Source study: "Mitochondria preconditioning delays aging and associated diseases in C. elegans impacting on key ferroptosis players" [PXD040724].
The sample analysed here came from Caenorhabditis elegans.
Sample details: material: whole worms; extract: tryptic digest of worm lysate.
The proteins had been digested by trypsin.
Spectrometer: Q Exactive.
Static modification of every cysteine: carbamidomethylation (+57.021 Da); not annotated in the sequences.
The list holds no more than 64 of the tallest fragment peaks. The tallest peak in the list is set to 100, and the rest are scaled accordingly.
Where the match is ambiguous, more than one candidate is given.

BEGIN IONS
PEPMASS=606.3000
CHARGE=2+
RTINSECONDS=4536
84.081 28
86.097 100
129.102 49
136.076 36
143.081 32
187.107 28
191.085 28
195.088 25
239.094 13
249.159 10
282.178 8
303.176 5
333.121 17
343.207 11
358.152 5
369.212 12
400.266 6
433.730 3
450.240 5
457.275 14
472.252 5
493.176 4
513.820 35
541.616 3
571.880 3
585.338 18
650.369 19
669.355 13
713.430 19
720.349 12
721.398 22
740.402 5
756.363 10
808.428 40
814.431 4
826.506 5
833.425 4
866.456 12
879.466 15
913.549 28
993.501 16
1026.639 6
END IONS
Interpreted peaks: y_3 +GAR = 303.176, y_4 +F = 450.240, y_7 +ASL = 721.398, y_8 +S = 808.428, y_9 +A = 879.466, y_10 +N = 993.501, b_3 +SMN = 333.121, a_2 = 191.085, immonium L/I = 86.097
Putative peptide: SMNASASLFGAR [good]
Modified residues: none; Elemental formula: C50H82N16O17S; Explained intensity: 34%; Bond coverage: 6 of 11; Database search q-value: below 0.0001; Residues the ladder does not order: S1-M2, A6-L8, G10-R12
Probable co-eluting peptide: SVISLKLEAPR (2+), giving b_2 = 187.107, y_3 = 343.207, y_4 = 472.252, y_5 = 585.338, y_6 = 713.430, y_7 = 826.506, y_8 = 913.549